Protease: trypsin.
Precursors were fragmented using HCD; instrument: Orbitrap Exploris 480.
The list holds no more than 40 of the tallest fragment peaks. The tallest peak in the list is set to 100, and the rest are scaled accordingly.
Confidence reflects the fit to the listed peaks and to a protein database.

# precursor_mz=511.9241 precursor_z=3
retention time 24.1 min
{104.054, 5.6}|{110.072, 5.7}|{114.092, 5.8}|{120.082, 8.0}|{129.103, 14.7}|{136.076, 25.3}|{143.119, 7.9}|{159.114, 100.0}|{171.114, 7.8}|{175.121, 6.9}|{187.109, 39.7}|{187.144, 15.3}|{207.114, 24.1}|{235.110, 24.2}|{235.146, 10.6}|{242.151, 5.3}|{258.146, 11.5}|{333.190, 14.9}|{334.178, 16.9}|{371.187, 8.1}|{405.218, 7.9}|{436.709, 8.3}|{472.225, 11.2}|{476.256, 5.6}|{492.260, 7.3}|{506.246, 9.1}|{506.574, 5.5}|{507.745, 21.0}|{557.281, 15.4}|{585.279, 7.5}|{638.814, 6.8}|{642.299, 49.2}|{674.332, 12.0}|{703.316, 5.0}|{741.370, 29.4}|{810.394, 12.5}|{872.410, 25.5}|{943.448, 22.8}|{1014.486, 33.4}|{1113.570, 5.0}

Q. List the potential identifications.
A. SVAYVAAMVGHDGTR [near certain, 99%]

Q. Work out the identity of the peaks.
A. 159.114 [a2], 642.299 [y6], 187.109 [b2], 1014.486 [y10], 741.370 [y7], 872.410 [y8], 136.076 [imm. Y], 235.110 [int(AY)], 207.114 [int(AY-CO)], 943.448 [y9], 507.745 [y10++], 334.178 [int(VAY)], 557.281 [y11++], 333.190 [y3], 674.332 [y13++], 258.146 [b3], 472.225 [y9++], 506.246 [precursor-NH3+++], 436.709 [y8++], 371.187 [y7++], 405.218 [int(AYVA)], 143.119 [int(VA-CO)], 171.114 [int(VA)], 585.279 [y5], 175.121 [y1], 638.814 [y12++], 110.072 [imm. H], 104.054 [imm. M], 242.151 [int(VAA)]

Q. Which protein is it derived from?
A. Universal stress protein (C3Y92_10965, A0A4P6HL61, Solidesulfovibrio carbinolicus), residues 19 to 33.

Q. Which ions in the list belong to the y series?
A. y1, y3, y5, y6, y7, y8, y9, y10, y11, y12 and y13.

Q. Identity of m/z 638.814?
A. What appears at m/z 638.814 is y12++, namely the last 12 residues (YVAAMVGHDGTR), charge 2+.

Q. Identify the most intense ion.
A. The peak at m/z 159.114 is the ion a2, which here means the first 2 residues (SV), charge 1+, minus CO.